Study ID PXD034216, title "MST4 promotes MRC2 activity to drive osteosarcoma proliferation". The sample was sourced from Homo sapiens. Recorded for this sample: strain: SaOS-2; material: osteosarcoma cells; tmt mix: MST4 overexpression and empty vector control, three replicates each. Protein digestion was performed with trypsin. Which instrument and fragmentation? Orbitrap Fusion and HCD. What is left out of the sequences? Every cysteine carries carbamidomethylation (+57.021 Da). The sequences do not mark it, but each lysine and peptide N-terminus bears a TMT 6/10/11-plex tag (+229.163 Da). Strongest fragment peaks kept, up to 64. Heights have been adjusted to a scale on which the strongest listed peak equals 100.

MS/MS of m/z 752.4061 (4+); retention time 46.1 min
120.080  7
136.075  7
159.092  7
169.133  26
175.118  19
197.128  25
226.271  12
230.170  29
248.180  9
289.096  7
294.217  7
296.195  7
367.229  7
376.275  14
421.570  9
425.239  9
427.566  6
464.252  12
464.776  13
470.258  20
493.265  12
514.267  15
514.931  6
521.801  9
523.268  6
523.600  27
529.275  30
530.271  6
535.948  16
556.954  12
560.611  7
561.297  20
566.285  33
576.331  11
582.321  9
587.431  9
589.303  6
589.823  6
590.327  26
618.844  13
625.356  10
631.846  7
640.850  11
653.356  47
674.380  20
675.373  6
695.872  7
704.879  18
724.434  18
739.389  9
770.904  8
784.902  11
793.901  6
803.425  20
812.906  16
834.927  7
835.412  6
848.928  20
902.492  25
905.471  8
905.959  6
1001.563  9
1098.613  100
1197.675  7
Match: KPEDNHTQCQLVPVVEIGISER
Match confidence: 99%
Formula: C124[13C]8H218N34[15N]2O41S
Mass error: -1.9 ppm
Protein's organism: Homo sapiens
Neutral mass: 3005.595 Da
Peaks accounted for: y1+ = 175.118 | y5+ = 561.297 | y6+ = 674.380 | y7+ = 803.425 | y8+ = 902.492 | y9+ = 1001.563 | y10+ = 1098.613 | y11+ = 1197.675 | b1+ = 587.431 | b1++ = 294.217 | b4++ = 464.776 | b5++ = 521.801 | b6++ = 590.327 | b7++ = 640.850 | b7+++ = 427.566 | b8++ = 704.879 | b8+++ = 470.258 | b9++ = 784.902 | b9+++ = 523.600 | b10++ = 848.928 | b10+++ = 566.285 | b11++ = 905.471 | y16-NH3++ = 905.959 | b7-H2O++ = 631.846 | b8-H2O++ = 695.872 | internal-VP-CO = 169.133 | internal-VP = 197.128 | internal-QC = 289.096 | internal-VPV = 296.195 | internal-PVVE = 425.239 | intact tag = 230.170